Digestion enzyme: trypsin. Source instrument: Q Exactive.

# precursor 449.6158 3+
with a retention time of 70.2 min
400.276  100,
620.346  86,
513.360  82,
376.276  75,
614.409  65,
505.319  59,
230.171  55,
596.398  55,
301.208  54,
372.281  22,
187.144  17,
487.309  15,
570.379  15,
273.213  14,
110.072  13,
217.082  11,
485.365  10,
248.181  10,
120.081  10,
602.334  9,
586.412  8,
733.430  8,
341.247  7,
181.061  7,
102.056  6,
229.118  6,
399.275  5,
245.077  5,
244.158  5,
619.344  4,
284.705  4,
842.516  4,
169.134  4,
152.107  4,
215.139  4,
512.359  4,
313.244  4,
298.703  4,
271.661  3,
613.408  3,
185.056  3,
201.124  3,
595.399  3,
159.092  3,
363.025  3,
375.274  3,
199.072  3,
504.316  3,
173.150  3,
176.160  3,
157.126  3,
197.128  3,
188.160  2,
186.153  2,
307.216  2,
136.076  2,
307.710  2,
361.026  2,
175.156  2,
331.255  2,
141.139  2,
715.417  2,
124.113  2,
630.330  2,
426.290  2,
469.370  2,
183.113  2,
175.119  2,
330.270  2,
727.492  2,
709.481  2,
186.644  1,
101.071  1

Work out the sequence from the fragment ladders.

The precursor ion at m/z 449.6158 carries charge 3+, so its neutral mass is 1345.826 Da.

From the C-terminus, the y series, with water plus one proton (19.018) as its origin:
y1 376.276: +357.258 = K(+229.16)
y2 505.319: +129.043 = E
y3 620.346: +115.027 = D
y4 733.430: +113.084 = L/I
From the final y ion to the whole peptide (MH+): 613.40 = residues left unassigned

Take a proton (1.007) as the start and read the b series from the N-terminus:
b1 301.208: +300.201 = A with the terminal +229.16
b2 400.276: +99.068 = V
b3 513.360: +113.084 = L/I
b4 614.409: +101.049 = T
b5 727.492: +113.083 = L/I
b6 842.516: +115.024 = D
MH+ minus water minus the last b ion: 486.31 = a gap (could be E + K(+229.16), in either order)

Match: [TMT6plex]-AVLTIDEK[TMT6plex], calculated mass 1345.822 Da. The ladders do not distinguish L from I.

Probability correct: 99%
Peak labels: {"376.276": "y1 +K[TMT6plex]", "505.319": "y2 +E", "620.346": "y3 +D", "733.430": "y4 +I", "301.208": "b1 +[TMT6plex]-A", "400.276": "b2 +V", "513.360": "b3 +L", "614.409": "b4 +T", "727.492": "b5 +I", "842.516": "b6 +D", "487.309": "y2-H2O", "244.158": "y2-H2O^2+", "602.334": "y3-H2O", "715.417": "y4-H2O", "596.398": "b4-H2O", "709.481": "b5-H2O", "273.213": "a1", "372.281": "a2", "485.365": "a3", "586.412": "a4", "187.144": "internal LT-CO", "197.128": "internal LT-H2O", "201.124": "internal ID-CO", "215.139": "internal LT", "217.082": "internal DE-CO", "229.118": "internal ID", "245.077": "internal DE", "102.056": "imm E", "230.171": "cleaved tag"}